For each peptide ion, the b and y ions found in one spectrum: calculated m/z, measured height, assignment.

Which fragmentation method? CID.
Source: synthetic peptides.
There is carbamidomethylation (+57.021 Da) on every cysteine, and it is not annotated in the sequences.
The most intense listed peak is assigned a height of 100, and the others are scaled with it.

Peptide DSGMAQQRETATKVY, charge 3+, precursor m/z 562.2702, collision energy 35
* mass=182.081;height=6 [y1]
* mass=203.066;height=6 [b2]
* mass=260.088;height=10 [b3]
* mass=281.150;height=2 [y2]
* mass=341.692;height=1 [y6++]
* mass=391.128;height=10 [b4]
* mass=409.245;height=2 [y3]
* mass=437.695;height=7 [b8++]
* mass=462.165;height=12 [b5]
* mass=484.264;height=18 [y8++]
* mass=502.217;height=18 [b9++]
* mass=510.292;height=9 [y4]
* mass=548.293;height=19 [y9++]
* mass=552.741;height=25 [b10++]
* mass=581.329;height=13 [y5]
* mass=588.259;height=3 [b11++]
* mass=590.224;height=3 [b6]
* mass=612.323;height=24 [y10++]
* mass=638.783;height=16 [b12++]
* mass=647.841;height=71 [y11++]
* mass=682.377;height=14 [y6]
* mass=702.830;height=3 [b13++]
* mass=713.361;height=26 [y12++]
* mass=718.282;height=4 [b7]
* mass=741.872;height=100 [y13++]
* mass=752.365;height=33 [b14++]
* mass=785.388;height=1 [y14++]
* mass=811.420;height=7 [y7]

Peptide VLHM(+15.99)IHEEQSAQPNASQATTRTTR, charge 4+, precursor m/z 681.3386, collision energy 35
* mass=350.219;height=2 [b3]
* mass=364.863;height=2 [y10+++]
* mass=374.202;height=1 [b6++]
* mass=435.229;height=8 [y12+++]
* mass=438.723;height=3 [b7++]
* mass=477.915;height=1 [y13+++]
* mass=497.254;height=2 [b4]
* mass=503.245;height=5 [b8++]
* mass=511.273;height=4 [y9++]
* mass=544.260;height=2 [b14+++]
* mass=546.791;height=4 [y10++]
* mass=567.274;height=13 [b9++]
* mass=567.939;height=3 [b15+++]
* mass=573.291;height=2 [y16+++]
* mass=596.949;height=3 [b16+++]
* mass=603.813;height=9 [y11++]
* mass=610.338;height=12 [b5]
* mass=616.305;height=2 [y17+++]
* mass=634.363;height=2 [y5]
* mass=639.635;height=2 [b17+++]
* mass=646.309;height=10 [b11++]
* mass=652.339;height=100 [y12++]
* mass=659.319;height=4 [y18+++]
* mass=663.315;height=16 [b18+++]
* mass=705.005;height=4 [y19+++]
* mass=710.338;height=21 [b12++]
* mass=716.369;height=20 [y13++]
* mass=742.700;height=5 [y20+++]
* mass=747.397;height=3 [b6]
* mass=751.887;height=14 [y14++]
* mass=782.713;height=6 [b21+++]
* mass=791.712;height=9 [y21+++]
* mass=795.403;height=18 [y15++]
* mass=815.886;height=8 [b14++]
* mass=837.398;height=32 [y22+++]
* mass=851.404;height=5 [b15++]
* mass=859.432;height=9 [y16++]
* mass=875.093;height=2 [y23+++]
* mass=876.440;height=3 [b7]
* mass=923.954;height=2 [y17++]
* mass=958.950;height=1 [b17++]
* mass=988.475;height=3 [y18++]
* mass=1005.482;height=2 [b8]

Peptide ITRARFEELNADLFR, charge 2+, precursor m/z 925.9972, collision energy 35
* mass=371.240;height=1 [b3]
* mass=435.271;height=41 [y3]
* mass=550.298;height=4 [y4]
* mass=598.378;height=2 [b5]
* mass=615.833;height=1 [b10++]
* mass=621.336;height=4 [y5]
* mass=705.362;height=1 [y11++]
* mass=708.865;height=34 [b12++]
* mass=735.378;height=2 [y6]
* mass=740.881;height=5 [y12++]
* mass=745.447;height=5 [b6]
* mass=765.407;height=2 [b13++]
* mass=818.931;height=4 [y13++]
* mass=838.941;height=14 [b14++]
* mass=848.462;height=100 [y7]
* mass=869.455;height=1 [y14++]
* mass=874.489;height=18 [b7]
* mass=977.505;height=16 [y8]
* mass=1003.532;height=7 [b8]
* mass=1106.548;height=4 [y9]
* mass=1116.616;height=1 [b9]
* mass=1230.659;height=4 [b10]
* mass=1253.616;height=10 [y10]
* mass=1301.696;height=4 [b11]
* mass=1409.717;height=1 [y11]
* mass=1416.723;height=28 [b12]
* mass=1480.754;height=2 [y12]
* mass=1676.875;height=4 [b14]

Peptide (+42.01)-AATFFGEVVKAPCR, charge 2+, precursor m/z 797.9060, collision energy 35
* mass=286.140;height=10 [b3]
* mass=335.150;height=3 [y2]
* mass=415.239;height=69 [y7++]
* mass=432.202;height=61 [y3]
* mass=433.208;height=48 [b4]
* mass=479.761;height=2 [y8++]
* mass=503.239;height=100 [y4]
* mass=508.271;height=6 [y9++]
* mass=580.277;height=34 [b5]
* mass=581.805;height=21 [y10++]
* mass=582.308;height=13 [b11++]
* mass=631.334;height=72 [y5]
* mass=637.298;height=18 [b6]
* mass=655.340;height=29 [y11++]
* mass=705.864;height=24 [y12++]
* mass=710.850;height=2 [b13++]
* mass=730.403;height=61 [y6]
* mass=741.382;height=30 [y13++]
* mass=766.341;height=39 [b7]
* mass=829.471;height=50 [y7]
* mass=865.409;height=41 [b8]
* mass=958.514;height=19 [y8]
* mass=964.477;height=14 [b9]
* mass=1015.535;height=76 [y9]
* mass=1092.572;height=1 [b10]
* mass=1162.604;height=51 [y10]
* mass=1163.609;height=59 [b11]
* mass=1260.662;height=1 [b12]
* mass=1309.672;height=14 [y11]
* mass=1410.720;height=2 [y12]
* mass=1420.693;height=3 [b13]

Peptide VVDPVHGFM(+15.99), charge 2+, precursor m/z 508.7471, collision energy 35
* mass=166.053;height=2 [y1]
* mass=199.144;height=23 [b2]
* mass=313.122;height=1 [y2]
* mass=314.171;height=18 [b3]
* mass=352.165;height=2 [y6++]
* mass=370.143;height=2 [y3]
* mass=409.679;height=10 [y7++]
* mass=459.213;height=5 [y8++]
* mass=647.351;height=3 [b6]
* mass=703.323;height=35 [y6]
* mass=704.373;height=11 [b7]
* mass=818.350;height=100 [y7]
* mass=851.441;height=5 [b8]
* mass=917.419;height=3 [y8]

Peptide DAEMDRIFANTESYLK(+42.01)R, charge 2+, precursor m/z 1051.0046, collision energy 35
* mass=447.154;height=1 [b4]
* mass=525.240;height=1 [b9++]
* mass=621.372;height=4 [y4]
* mass=708.404;height=17 [y5]
* mass=718.282;height=2 [b6]
* mass=770.418;height=65 [y12++]
* mass=822.354;height=1 [b14++]
* mass=827.931;height=2 [y13++]
* mass=831.367;height=3 [b7]
* mass=837.446;height=4 [y6]
* mass=893.451;height=20 [y14++]
* mass=938.494;height=3 [y7]
* mass=957.973;height=2 [y15++]
* mass=978.435;height=3 [b8]
* mass=993.491;height=100 [y16++]
* mass=1123.574;height=6 [y9]
* mass=1163.515;height=4 [b10]
* mass=1264.563;height=2 [b11]
* mass=1270.643;height=12 [y10]
* mass=1383.727;height=11 [y11]
* mass=1393.605;height=14 [b12]
* mass=1480.637;height=2 [b13]
* mass=1643.701;height=2 [b14]
* mass=1756.785;height=2 [b15]
* mass=1926.890;height=7 [b16]

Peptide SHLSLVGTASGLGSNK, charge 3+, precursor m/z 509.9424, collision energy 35
* mass=147.113;height=3 [y1]
* mass=169.595;height=5 [b3++]
* mass=174.598;height=3 [y3++]
* mass=203.108;height=2 [y4++]
* mass=213.111;height=5 [b4++]
* mass=225.098;height=8 [b2]
* mass=259.650;height=9 [y5++]
* mass=261.156;height=24 [y2]
* mass=269.653;height=2 [b5++]
* mass=288.161;height=3 [y6++]
* mass=319.187;height=9 [b6++]
* mass=331.677;height=10 [y7++]
* mass=338.182;height=9 [b3]
* mass=347.698;height=2 [b7++]
* mass=348.188;height=28 [y3]
* mass=367.196;height=11 [y8++]
* mass=398.222;height=23 [b8++]
* mass=405.209;height=98 [y4]
* mass=417.719;height=13 [y9++]
* mass=425.214;height=67 [b4]
* mass=433.740;height=86 [b9++]
* mass=446.230;height=28 [y10++]
* mass=477.256;height=100 [b10++]
* mass=495.764;height=19 [y11++]
* mass=518.293;height=28 [y5]
* mass=538.298;height=11 [b5]
* mass=552.306;height=4 [y12++]
* mass=562.309;height=99 [b12++]
* mass=575.315;height=68 [y6]
* mass=590.820;height=35 [b13++]
* mass=595.822;height=4 [y13++]
* mass=634.336;height=20 [b14++]
* mass=637.367;height=27 [b6]
* mass=652.364;height=7 [y14++]
* mass=662.347;height=95 [y7]
* mass=691.357;height=24 [b15++]
* mass=694.388;height=9 [b7]
* mass=720.894;height=3 [y15++]
* mass=733.384;height=12 [y8]
* mass=795.436;height=9 [b8]
* mass=834.432;height=3 [y9]
* mass=866.473;height=5 [b9]
* mass=891.453;height=6 [y10]
* mass=1010.527;height=4 [b11]

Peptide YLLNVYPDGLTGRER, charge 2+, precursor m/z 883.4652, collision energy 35
* mass=277.155;height=3 [b2]
* mass=390.239;height=1 [b3]
* mass=394.722;height=8 [y7++]
* mass=500.762;height=2 [y9++]
* mass=504.282;height=3 [b4]
* mass=582.294;height=4 [y10++]
* mass=603.350;height=10 [b5]
* mass=688.849;height=5 [y12++]
* mass=745.392;height=8 [y13++]
* mass=766.413;height=10 [b6]
* mass=788.437;height=100 [y7]
* mass=801.934;height=2 [y14++]
* mass=903.464;height=1 [y8]
* mass=978.493;height=11 [b8]
* mass=1000.517;height=7 [y9]
* mass=1148.599;height=1 [b10]
* mass=1163.580;height=4 [y10]
* mass=1591.812;height=6 [b14]

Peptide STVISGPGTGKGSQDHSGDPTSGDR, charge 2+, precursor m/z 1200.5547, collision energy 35
* mass=434.199;height=2 [y4]
* mass=632.300;height=100 [y6]
* mass=804.348;height=4 [y8]
* mass=891.380;height=5 [y9]
* mass=928.412;height=8 [y19++]
* mass=956.923;height=8 [y20++]
* mass=985.531;height=2 [b11]
* mass=1000.439;height=8 [y21++]
* mass=1028.439;height=41 [y10]
* mass=1042.553;height=1 [b12]
* mass=1056.981;height=5 [y22++]
* mass=1113.499;height=1 [b24++]
* mass=1143.466;height=4 [y11]
* mass=1257.643;height=3 [b14]
* mass=1358.557;height=2 [y13]
* mass=1372.670;height=29 [b15]
* mass=1415.578;height=12 [y14]
* mass=1509.729;height=4 [b16]
* mass=1543.673;height=2 [y15]
* mass=1596.761;height=2 [b17]
* mass=1600.695;height=3 [y16]
* mass=1653.783;height=1 [b18]
* mass=1701.742;height=1 [y17]
* mass=1768.810;height=52 [b19]
* mass=1855.817;height=1 [y19]
* mass=1912.838;height=2 [y20]
* mass=1966.910;height=1 [b21]